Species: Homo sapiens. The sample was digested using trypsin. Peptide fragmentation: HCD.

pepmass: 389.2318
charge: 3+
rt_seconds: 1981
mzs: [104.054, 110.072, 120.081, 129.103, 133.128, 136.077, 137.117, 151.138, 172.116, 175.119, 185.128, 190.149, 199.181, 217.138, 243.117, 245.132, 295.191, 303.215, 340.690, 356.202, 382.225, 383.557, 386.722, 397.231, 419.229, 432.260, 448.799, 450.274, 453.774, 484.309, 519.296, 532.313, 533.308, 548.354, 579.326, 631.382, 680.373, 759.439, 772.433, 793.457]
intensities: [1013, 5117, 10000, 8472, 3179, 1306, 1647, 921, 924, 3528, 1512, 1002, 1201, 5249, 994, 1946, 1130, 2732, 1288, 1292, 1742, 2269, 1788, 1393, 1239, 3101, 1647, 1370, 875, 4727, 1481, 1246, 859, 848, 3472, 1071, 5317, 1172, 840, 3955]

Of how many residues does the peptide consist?
Residue count: 9.

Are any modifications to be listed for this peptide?
The answer is no.

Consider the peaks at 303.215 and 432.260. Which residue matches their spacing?
The residue matching the gap of 129.045 is glutamate (E), residue mass 129.043.

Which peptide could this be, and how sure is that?
KMILTFEKR (99%)

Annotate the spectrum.
- y1, 175.12
- y2, 303.22
- y3, 432.26
- y4, 579.33
- y5, 680.37
- y5^2, 340.69
- y6, 793.46
- y6^2, 397.23
- y7^2, 453.77
- y8^2, 519.30
- b2-17, 243.12
- b3-17, 356.20
- p-17^3, 383.56
- int MI-28, 217.14
- int MI, 245.13
- M immonium, 104.05
- F immonium, 120.08